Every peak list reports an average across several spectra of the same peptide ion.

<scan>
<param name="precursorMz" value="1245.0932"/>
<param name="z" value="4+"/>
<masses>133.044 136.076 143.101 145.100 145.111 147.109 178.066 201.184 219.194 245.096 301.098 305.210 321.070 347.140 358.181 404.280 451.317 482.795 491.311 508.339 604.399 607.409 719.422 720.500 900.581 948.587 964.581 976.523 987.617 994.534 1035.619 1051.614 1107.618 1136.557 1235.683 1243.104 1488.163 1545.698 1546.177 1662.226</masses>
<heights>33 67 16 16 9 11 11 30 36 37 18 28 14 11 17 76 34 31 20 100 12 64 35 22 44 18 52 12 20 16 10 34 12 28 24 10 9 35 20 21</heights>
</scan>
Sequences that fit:
* (+304.21)-VSIDTSSLQYENDDLMRPDFNNDDYAIAC(+57.02)C(+57.02)VSPM(+15.99)IVGK(+304.21) [0.85]
* something unlisted [0.15]
Modifications: an iTRAQ 8-plex tag on the N-terminus, carbamidomethylation on C29, carbamidomethylation on C30, oxidation on M34 and an iTRAQ 8-plex tag on K38
Formula: C198[13C]14H334N54[15N]2O73S4
Calculated mass: 4976.3438 Da
Protein: Formate acetyltransferase 1 (pflB, P09373)
Position in protein: 391-428
Order not shown by the fragments: T5-S7, Y10-R17, P18-A26, I27-V31, P33-M34
What each peak is: 133.044 C(cam) immonium, 136.076 Y immonium, 245.096 int. PM(+15.99), 305.210 cleaved tag, 321.070 int. C(+57.02)C(+57.02), 347.140 int. C(+57.02)VS, 358.181 int. PM(+15.99)I, 404.280 b1, 451.317 y1, 482.795 y6^2, 491.311 b2, 508.339 y2, 604.399 b3, 607.409 y3, 719.422 b4, 720.500 y4, 900.581 y6-CH4SO, 964.581 y6, 976.523 b7-H2O, 987.617 y7-CH4SO, 994.534 b7, 1051.614 y7, 1107.618 b8, 1136.557 b17^2, 1235.683 b9, 1662.226 b26^2

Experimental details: The sample comes from Escherichia coli. The fragmentation method was HCD.